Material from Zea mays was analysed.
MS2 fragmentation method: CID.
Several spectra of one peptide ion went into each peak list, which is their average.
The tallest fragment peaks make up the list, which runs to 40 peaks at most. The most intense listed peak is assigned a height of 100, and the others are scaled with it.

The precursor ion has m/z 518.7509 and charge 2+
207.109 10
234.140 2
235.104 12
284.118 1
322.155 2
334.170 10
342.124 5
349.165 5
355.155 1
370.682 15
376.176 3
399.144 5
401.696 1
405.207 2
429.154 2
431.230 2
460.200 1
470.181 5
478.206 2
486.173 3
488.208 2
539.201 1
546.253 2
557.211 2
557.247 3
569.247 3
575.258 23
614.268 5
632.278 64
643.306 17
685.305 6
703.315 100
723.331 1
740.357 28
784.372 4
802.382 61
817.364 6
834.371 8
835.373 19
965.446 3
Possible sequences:
1. AYVAGPEDSK: 99%
PTMs: none
Molecular formula: C45H69N11O17
Theoretical neutral mass: 1035.4873 Da
Intensity explained: 73%
Fragment matches:
207.109 10 a2
234.140 2 y2
235.104 12 b2
284.118 1 int(GPE)
322.155 2 n/a
334.170 10 b3
342.124 5 int(PED)
349.165 5 y3
355.155 1 int(AGPE)
370.682 15 n/a
376.176 3 n/a
399.144 5 int(GPED)
401.696 1 y8++
405.207 2 b4
429.154 2 int(PEDS)
431.230 2 n/a
460.200 1 y4-H2O
470.181 5 n/a
478.206 2 y4
486.173 3 n/a
488.208 2 n/a
539.201 1 n/a
546.253 2 n/a
557.211 2 n/a
557.247 3 y5-H2O
569.247 3 n/a
575.258 23 y5
614.268 5 y6-H2O
632.278 64 y6
643.306 17 n/a
685.305 6 y7-H2O
703.315 100 y7
723.331 1 n/a
740.357 28 n/a
784.372 4 y8-H2O
802.382 61 y8
817.364 6 n/a
834.371 8 n/a
835.373 19 n/a
965.446 3 y9